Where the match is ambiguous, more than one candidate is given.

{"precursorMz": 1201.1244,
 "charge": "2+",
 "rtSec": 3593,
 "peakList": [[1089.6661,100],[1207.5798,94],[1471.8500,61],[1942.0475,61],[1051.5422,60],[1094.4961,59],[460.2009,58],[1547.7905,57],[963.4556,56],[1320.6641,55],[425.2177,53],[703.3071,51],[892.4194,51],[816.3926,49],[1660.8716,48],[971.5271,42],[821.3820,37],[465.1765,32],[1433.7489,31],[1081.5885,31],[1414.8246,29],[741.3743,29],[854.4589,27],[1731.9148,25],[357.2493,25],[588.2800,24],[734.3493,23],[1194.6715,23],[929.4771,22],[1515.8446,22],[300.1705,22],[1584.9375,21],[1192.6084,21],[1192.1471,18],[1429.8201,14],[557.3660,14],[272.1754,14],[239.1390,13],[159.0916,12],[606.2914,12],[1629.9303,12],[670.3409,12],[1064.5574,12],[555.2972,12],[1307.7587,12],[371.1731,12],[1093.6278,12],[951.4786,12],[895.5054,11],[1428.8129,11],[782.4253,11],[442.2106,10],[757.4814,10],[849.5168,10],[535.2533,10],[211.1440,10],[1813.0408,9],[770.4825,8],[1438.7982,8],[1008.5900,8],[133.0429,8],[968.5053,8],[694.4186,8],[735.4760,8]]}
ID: WLC(+57.02)PLALNLILMAASGAAC(+57.02)EVK (very strong, 99%)
Mods: carbamidomethylation on C3 and carbamidomethylation on C19
Elemental formula: C107H177N27O29S3
Error: -1.0 ppm
Measured neutral mass: 2400.234 Da
Assignments: imm(C(cam)) at 133.0429 | imm(W) at 159.0916 | int. PL at 211.1440 | a2 at 272.1754 | b2 at 300.1705 | int. LC(+57.02)P at 371.1731 | int. C(+57.02)PLA at 442.2106 | b3 at 460.2009 | y4 at 535.2533 | y5-H2O at 588.2800 | y5 at 606.2914 | b5 at 670.3409 | y7 at 734.3493 | b6 at 741.3743 | y8 at 821.3820 | b7 at 854.4589 | y9 at 892.4194 | b8-NH3 at 951.4786 | y10 at 963.4556 | b8 at 968.5053 | y19++ at 971.5271 | y20++ at 1051.5422 | b9-NH3 at 1064.5574 | b9 at 1081.5885 | y11 at 1094.4961 | precursor-NH3++ at 1192.6084 | b10 at 1194.6715 | y12 at 1207.5798 | b11 at 1307.7587 | y13 at 1320.6641 | y14 at 1433.7489 | b12 at 1438.7982 | y15 at 1547.7905 | y16 at 1660.8716 | y17 at 1731.9148 | y19 at 1942.0475

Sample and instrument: The sample: run type: standard. Precursor fragmentation: HCD. The peptides are synthetic standards.